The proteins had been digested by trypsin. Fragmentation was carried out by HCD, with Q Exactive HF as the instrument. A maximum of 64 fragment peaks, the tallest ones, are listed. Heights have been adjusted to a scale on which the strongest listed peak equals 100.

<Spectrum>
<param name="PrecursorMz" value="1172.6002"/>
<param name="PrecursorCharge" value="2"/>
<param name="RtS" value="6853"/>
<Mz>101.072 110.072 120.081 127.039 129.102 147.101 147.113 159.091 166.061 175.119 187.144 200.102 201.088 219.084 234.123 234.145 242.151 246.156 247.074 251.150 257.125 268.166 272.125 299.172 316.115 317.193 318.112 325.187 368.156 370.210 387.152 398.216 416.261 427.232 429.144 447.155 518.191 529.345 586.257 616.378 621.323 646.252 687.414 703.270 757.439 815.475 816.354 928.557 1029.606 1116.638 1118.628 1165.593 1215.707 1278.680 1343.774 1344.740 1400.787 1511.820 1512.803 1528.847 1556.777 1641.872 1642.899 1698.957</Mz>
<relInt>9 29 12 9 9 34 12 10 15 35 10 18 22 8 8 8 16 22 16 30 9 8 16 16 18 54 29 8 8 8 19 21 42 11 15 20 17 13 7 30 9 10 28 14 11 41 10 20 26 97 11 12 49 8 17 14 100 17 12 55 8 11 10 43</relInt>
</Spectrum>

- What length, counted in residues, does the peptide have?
  It contains 23 residues.

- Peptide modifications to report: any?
  No modification to report.

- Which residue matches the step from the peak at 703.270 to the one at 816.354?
  The interval measures 113.084 and matches leucine or isoleucine (L/I), residue mass 113.084.

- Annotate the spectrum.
  y14+	1400.787
y11+	1116.638
y15+	1528.847
y3+	317.193
y12+	1215.707
y17+	1698.957
y4+	416.261
y8+	815.475
y1+	175.119
y6+	616.378
b3+	318.112
y7+	687.414
y10+	1029.606
y2+	246.156
internal AE	201.088
b4+	447.155
y9+	928.557
internal DAEA	387.152
internal DAE	316.115
internal AQ	200.102
y13+	1343.774
b5+	518.191
y15-NH3+	1511.820
internal LQ	242.151
b2+	247.074
internal AEA	272.125
internal QGL	299.172
b4-H2O+	429.144
b7+	703.270
y5+	529.345
internal QGLQ	427.232
b6+	646.252
b8+	816.354
Imm-Q	101.072
internal AQG	257.125
internal AQGL	370.210

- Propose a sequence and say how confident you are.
  MDAEAQGLQGQVSTLQASIVAAR (confident)

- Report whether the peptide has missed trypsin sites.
  No, none.

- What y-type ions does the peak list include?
  y1, y2, y3, y4, y5, y6, y7, y8, y9, y10, y11, y12, y13, y14, y15 and y17.

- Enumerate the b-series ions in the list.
  b2, b3, b4, b5, b6, b7 and b8.